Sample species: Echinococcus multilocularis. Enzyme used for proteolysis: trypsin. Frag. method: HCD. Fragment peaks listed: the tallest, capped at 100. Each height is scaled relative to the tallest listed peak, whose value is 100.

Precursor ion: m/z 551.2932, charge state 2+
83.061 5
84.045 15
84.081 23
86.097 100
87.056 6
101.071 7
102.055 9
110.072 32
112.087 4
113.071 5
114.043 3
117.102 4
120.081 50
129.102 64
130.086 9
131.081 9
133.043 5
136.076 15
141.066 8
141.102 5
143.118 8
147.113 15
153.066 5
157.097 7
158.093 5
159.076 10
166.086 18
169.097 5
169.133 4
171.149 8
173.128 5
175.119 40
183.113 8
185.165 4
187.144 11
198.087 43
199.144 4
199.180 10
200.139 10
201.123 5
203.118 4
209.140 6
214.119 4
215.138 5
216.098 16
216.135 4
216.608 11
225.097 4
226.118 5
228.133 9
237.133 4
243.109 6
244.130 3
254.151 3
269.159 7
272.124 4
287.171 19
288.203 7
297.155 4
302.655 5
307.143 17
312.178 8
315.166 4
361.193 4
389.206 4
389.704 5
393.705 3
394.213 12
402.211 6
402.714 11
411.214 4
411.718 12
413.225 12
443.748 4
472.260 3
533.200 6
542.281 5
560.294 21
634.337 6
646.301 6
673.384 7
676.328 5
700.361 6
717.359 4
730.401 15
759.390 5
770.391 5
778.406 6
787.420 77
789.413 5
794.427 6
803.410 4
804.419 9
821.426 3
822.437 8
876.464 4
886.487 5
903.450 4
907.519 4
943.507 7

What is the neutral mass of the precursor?
In daltons, 1100.572, from (m/z − 1.00728) × 2.

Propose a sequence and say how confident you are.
{"ASGVGGLFTHR": 0.99}

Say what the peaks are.
| m/z | ion |
|---|---|
| 86.10 | imm. L/I |
| 110.07 | imm. H |
| 112.09 | imm. R-NH3 |
| 120.08 | imm. F |
| 129.10 | GV-CO internal |
| 131.08 | a2 |
| 141.07 | b2-H2O |
| 157.10 | GV internal |
| 158.09 | y1-NH3 |
| 159.08 | b2 |
| 175.12 | y1 |
| 198.09 | b3-H2O |
| 214.12 | GVG internal |
| 216.10 | b3 |
| 226.12 | SGV-H2O internal |
| 228.13 | GGL internal |
| 244.13 | SGV internal |
| 287.17 | a4 |
| 297.16 | b4-H2O |
| 312.18 | y2 |
| 315.17 | b4 |
| 394.21 | y7^2 |
| 413.23 | y3 |
| 443.75 | y8^2 |
| 472.26 | y9^2 |
| 542.28 | y4-H2O |
| 560.29 | y4 |
| 673.38 | y5 |
| 730.40 | y6 |
| 770.39 | y7-NH3 |
| 787.42 | y7 |
| 886.49 | y8 |
| 943.51 | y9 |

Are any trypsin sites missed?
None.